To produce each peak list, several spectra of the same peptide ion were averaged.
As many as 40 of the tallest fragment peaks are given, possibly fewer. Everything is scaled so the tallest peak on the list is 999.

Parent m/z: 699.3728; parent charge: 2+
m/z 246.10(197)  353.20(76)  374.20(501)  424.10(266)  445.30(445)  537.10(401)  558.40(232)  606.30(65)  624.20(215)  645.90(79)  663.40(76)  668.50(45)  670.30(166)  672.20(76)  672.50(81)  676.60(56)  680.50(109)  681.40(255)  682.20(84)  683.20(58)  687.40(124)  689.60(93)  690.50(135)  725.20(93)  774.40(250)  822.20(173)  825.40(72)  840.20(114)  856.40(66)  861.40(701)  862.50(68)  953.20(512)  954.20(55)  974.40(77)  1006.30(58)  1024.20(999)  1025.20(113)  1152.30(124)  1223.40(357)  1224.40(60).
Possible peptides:
#1 Q(pyro)LQALSSELAQAR (near certain)
Cleavages seen: 10 of 12 | Order not shown by the fragments: Q1-Q3
Peaks accounted for: 1024.20: b10 | 861.40: y8 | 953.20: b9 | 374.20: y3 | 445.30: y4 | 537.10: b5 | 1223.40: b12 | 424.10: b4 | 774.40: y7 | 558.40: y5 | 624.20: b6 | 246.10: y2 | 822.20: b8-H2O | 670.30: y6-NH3 | 690.50: prec-H2O++ | 1152.30: b11 | 687.40: y6 | 840.20: b8 | 1025.20: b10 iso1 | 974.40: y9 | 353.20: b3 | 862.50: y8 iso1 | 606.30: b6-H2O | 1224.40: b12 iso1 | 1006.30: b10-H2O | 954.20: b9 iso1

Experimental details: The sample comes from Rattus norvegicus. The fragmentation method was CID. MS2 resolution: low (0.5 m/z tolerance).